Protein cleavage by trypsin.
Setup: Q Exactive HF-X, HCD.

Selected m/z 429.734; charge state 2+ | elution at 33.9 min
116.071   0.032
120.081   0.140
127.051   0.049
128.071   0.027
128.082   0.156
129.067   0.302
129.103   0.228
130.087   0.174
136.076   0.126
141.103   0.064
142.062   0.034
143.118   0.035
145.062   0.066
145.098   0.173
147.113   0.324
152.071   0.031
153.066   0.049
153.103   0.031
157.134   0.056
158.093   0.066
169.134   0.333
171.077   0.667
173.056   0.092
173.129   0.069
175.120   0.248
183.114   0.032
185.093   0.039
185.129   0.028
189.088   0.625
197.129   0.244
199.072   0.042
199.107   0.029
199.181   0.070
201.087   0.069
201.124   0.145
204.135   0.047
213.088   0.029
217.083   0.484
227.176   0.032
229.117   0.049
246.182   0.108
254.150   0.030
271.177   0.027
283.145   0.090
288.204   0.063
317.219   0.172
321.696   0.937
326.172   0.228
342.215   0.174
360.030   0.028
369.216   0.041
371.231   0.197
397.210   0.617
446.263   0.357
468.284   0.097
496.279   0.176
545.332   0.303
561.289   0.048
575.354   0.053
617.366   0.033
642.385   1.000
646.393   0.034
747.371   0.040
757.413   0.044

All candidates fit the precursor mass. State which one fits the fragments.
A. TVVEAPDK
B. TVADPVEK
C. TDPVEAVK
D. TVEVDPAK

C, that is, TDPVEAVK.

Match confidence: 99%
Assigned peaks: 147.113 -> y1 +K, 246.182 -> y2 +V, 317.219 -> y3 +A, 446.263 -> y4 +E, 545.332 -> y5 +V, 642.385 -> y6 +P, 321.696 -> y6(2+), 757.413 -> y7 +D, 217.083 -> b2 +TD, 129.103 -> y1-H2O, 130.087 -> y1-NH3, 199.072 -> b2-H2O, 189.088 -> a2, 169.134 -> internal PV-CO, 185.093 -> internal DP-CO, 197.129 -> internal PV, 201.087 -> internal EA, 201.124 -> internal VE-CO, 213.088 -> internal DP, 229.117 -> internal VE, 326.172 -> internal PVE, 397.210 -> internal PVEA, 496.279 -> internal PVEAV